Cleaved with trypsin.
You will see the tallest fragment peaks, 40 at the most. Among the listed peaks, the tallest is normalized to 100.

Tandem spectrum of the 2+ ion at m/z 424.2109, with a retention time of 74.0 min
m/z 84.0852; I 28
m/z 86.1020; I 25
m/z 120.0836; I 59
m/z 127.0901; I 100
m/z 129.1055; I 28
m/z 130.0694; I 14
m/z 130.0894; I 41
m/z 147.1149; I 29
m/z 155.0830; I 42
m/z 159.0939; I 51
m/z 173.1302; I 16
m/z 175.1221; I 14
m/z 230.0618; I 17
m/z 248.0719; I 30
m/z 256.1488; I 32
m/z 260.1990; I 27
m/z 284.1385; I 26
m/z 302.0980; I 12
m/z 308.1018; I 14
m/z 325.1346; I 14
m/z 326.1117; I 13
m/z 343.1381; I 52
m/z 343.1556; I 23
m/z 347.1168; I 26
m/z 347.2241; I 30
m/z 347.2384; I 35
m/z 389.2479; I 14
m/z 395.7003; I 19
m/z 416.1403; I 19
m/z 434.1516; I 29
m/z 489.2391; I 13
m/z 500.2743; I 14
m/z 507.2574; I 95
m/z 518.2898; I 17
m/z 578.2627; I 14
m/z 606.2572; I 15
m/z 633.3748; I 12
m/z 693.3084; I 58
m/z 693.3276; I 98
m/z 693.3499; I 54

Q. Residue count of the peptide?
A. 7 residues.

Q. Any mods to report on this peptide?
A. Yep: carbamidomethylation on C4.

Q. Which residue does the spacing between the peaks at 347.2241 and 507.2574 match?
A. Observed 160.0333, residue mass 160.0306, matched to cysteine (C) with carbamidomethylation.

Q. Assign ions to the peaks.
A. 147.1149 y(1) | 260.1990 y(2) | 347.2241 y(3) | 507.2574 y(4) | 693.3499 y(5) | 395.7003 y(6)++ | 155.0830 b(2) | 130.0894 y(1)-NH3 | 127.0901 a(2) | 416.1403 int(WC[Carbamidomethyl]S-H2O) | 434.1516 int(WC[Carbamidomethyl]S) | 159.0939 W immonium

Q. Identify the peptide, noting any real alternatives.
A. GPWC[Carbamidomethyl]SLK
Confidence in the match: almost certain
Alternatives: none close